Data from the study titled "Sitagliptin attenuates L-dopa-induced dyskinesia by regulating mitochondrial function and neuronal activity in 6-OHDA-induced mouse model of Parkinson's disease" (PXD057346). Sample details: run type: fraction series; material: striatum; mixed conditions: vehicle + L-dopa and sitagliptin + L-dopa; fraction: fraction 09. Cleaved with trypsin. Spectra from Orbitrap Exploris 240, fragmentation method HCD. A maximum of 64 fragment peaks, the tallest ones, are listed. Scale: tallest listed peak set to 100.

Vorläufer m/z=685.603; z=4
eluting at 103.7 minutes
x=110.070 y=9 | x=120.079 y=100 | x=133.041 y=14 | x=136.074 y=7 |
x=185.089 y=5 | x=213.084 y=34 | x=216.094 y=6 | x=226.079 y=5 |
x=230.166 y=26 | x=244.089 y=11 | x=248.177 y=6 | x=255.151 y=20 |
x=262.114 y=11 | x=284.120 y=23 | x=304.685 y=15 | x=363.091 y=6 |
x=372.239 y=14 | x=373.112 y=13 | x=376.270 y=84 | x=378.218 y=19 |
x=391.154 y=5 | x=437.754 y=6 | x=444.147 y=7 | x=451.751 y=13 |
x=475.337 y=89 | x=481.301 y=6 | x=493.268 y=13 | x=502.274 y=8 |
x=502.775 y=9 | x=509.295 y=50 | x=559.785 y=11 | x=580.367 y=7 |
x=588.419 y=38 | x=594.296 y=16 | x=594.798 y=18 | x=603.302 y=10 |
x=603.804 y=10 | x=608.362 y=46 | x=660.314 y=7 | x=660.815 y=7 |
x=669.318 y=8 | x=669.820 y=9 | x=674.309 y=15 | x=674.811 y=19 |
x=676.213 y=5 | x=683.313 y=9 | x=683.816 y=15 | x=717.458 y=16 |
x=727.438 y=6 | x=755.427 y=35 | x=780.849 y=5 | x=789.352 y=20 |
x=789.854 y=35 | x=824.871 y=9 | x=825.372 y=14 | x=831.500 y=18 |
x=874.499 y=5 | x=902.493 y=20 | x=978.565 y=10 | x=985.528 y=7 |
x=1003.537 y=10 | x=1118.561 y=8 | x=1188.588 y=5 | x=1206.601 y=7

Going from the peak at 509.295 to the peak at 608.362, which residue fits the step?
Subtraction gives 99.067, which matches the residue mass of valine (V) (99.068).

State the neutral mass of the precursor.
Evaluating 4 × (m/z − 1.00728) gives 2738.383 Da.

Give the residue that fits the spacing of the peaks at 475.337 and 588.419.
Gap of 113.082 observed, consistent with residue mass 113.084 for leucine or isoleucine (L/I).

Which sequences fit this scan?
(tmt)-AAHVFFTDSC(cam)PDALFNELVK(tmt), probability 99%

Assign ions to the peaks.
110.070 imm. H, 120.079 imm. F, 133.041 imm. C(cam), 185.089 PD-CO internal, 213.084 PD internal, 216.094 NE-CO internal, 226.079 NE-H2O internal, 230.166 tag ion, 244.089 NE internal, 255.151 b3++, 262.114 FN internal, 284.120 PDA internal, 304.685 b4++, 363.091 DSC(cam) internal, 372.239 b2, 373.112 C(cam)PD internal, 376.270 y1, 378.218 b5++, 391.154 FNE internal, 444.147 C(cam)PDA internal, 451.751 b6++, 475.337 y2, 481.301 a3, 493.268 b7-H2O++, 502.274 b7++, 502.775 b7++ iso1, 509.295 b3, 559.785 b8++, 580.367 a4, 588.419 y3, 594.296 b9-H2O++, 594.798 b9-H2O++ iso1, 603.302 b9++, 603.804 b9++ iso1, 608.362 b4, 674.309 b10-H2O++, 674.811 b10-H2O++ iso1, 683.313 b10++, 717.458 y4, 727.438 a5, 755.427 b5, 789.352 b12++, 789.854 b12++ iso1, 824.871 b13++, 825.372 b13++ iso1, 831.500 y5, 874.499 a6, 902.493 b6, 978.565 y6, 985.528 b7-H2O, 1003.537 b7, 1118.561 b8